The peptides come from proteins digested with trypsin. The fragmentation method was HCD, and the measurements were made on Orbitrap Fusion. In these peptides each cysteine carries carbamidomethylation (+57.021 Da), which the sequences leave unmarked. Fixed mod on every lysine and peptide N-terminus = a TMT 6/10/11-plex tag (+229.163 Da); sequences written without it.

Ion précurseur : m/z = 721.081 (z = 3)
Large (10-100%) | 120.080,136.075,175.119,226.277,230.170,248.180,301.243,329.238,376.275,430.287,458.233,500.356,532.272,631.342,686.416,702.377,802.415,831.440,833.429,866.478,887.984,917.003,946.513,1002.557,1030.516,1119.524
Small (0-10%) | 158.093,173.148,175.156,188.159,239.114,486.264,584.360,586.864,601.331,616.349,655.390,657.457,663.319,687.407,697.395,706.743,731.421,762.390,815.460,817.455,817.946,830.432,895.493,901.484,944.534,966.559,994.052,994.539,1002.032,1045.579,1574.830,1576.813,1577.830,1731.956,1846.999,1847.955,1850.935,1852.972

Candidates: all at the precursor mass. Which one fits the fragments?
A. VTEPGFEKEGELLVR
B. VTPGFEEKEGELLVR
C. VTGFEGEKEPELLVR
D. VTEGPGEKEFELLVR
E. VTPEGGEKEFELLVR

VTPGFEEKEGELLVR, listed as B. How many b and y ions does each candidate match? 14 for A, 17 for B, 11 for C, 12 for D and 12 for E.

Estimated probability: 99%
Peak annotations: 175.119 is y1, 500.356 is y4, 686.416 is y6, 815.460 is y7, 586.864 is y8++, 817.946 is y12++, 1731.956 is y13, 866.478 is y13++, 917.003 is y14++, 329.238 is b1, 430.287 is b2, 584.360 is b4, 731.421 is b5, 831.440 is b11++, 887.984 is b12++, 944.534 is b13++, 994.052 is b14++, 158.093 is y1-NH3, 301.243 is a1, 616.349 is EEK internal, 120.080 is F immonium, 230.170 is cleaved tag